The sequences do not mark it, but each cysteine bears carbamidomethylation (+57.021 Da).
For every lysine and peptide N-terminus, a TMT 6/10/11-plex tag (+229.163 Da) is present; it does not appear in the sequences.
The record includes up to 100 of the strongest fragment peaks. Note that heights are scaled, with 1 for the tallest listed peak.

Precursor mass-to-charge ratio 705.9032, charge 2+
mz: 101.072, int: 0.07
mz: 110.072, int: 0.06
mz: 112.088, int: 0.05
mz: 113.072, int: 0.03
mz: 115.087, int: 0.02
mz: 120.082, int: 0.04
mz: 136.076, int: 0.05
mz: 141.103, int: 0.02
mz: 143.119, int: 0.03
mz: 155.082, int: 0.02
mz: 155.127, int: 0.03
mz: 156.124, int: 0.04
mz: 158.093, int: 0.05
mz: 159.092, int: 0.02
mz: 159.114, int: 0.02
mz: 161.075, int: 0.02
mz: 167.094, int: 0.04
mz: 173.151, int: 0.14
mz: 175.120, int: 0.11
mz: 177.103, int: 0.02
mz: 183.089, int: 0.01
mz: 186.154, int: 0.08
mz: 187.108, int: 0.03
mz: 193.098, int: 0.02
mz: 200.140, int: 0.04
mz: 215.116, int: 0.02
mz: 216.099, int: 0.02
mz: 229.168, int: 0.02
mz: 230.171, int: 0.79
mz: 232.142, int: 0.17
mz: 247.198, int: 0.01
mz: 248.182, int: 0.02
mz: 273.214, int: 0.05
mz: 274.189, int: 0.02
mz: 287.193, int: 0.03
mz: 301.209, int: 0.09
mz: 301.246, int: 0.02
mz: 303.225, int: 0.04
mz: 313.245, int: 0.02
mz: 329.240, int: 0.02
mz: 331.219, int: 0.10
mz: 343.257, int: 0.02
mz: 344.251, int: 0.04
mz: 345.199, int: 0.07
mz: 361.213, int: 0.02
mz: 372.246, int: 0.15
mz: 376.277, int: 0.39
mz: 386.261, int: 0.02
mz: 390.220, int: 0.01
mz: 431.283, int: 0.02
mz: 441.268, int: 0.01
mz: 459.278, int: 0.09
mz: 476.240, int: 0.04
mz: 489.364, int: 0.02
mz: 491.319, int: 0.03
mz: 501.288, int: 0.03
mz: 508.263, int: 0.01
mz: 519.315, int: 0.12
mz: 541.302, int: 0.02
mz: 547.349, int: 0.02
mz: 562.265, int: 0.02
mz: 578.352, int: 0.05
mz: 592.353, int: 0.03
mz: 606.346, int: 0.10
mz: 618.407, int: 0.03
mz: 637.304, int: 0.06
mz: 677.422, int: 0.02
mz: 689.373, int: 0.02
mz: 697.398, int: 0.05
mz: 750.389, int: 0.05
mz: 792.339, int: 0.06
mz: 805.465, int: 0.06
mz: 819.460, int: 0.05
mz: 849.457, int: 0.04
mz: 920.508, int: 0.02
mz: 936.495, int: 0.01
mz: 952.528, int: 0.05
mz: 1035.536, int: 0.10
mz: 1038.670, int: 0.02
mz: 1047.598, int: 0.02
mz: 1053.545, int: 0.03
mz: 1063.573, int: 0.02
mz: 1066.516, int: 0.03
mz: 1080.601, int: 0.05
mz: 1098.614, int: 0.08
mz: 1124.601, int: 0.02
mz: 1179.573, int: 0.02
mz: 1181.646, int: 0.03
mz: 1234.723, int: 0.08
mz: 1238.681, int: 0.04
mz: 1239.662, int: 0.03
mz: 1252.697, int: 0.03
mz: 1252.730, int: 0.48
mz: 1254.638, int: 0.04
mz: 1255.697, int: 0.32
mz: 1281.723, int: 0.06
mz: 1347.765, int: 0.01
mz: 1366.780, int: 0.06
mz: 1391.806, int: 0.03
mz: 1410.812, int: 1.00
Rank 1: TQFVNTDK
Confidence in the match: almost certain, 98%
Elemental formula: C57[13C]8H105N13[15N]2O19; Theoretical neutral mass: 1409.7920 Da; Error: -0.1 ppm; Explained intensity: 46%; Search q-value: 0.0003; Protein: Probable extra-cytoplasmic solute receptor,putative component of transport system, tripartite tricarboxylate transport (TTT) family (H16_A3718, Q0K5E7); Residues: 80-87; Neutral mass: 1409.792 Da; Specificity: one end was not made by the enzyme; Stretches of unproven order: V4-N5
Peak annotations: 1410.81 is p | 230.17 is intact tag | 376.28 is y1 | 606.35 is b3 | 1035.54 is b7 | 331.22 is b1 | 459.28 is b2 | 101.07 is imm(Q) | 805.47 is y5 | 578.35 is a3 | 952.53 is y6 | 1080.60 is y7 | 819.46 is b5 | 697.40 is p-NH3^2+ | 120.08 is imm(F) | 303.23 is a1 | 592.35 is y3 | 431.28 is a2 | 920.51 is b6 | 689.37 is y4-NH3 | 1063.57 is y7-NH3 | 441.27 is b2-H2O

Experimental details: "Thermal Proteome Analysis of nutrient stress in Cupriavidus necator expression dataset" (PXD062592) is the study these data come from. The biological material was derived from Cupriavidus necator H16. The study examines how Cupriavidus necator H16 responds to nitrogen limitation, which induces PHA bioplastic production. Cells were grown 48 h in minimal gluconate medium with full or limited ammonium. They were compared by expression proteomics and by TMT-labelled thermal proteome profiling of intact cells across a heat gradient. Experimental condition: strain: H16; material: cells. The peptides come from proteins digested with trypsin. Mass spectrometer: Q Exactive. Where isotope peaks gave a fragment's charge, it was converted to its singly charged m/z.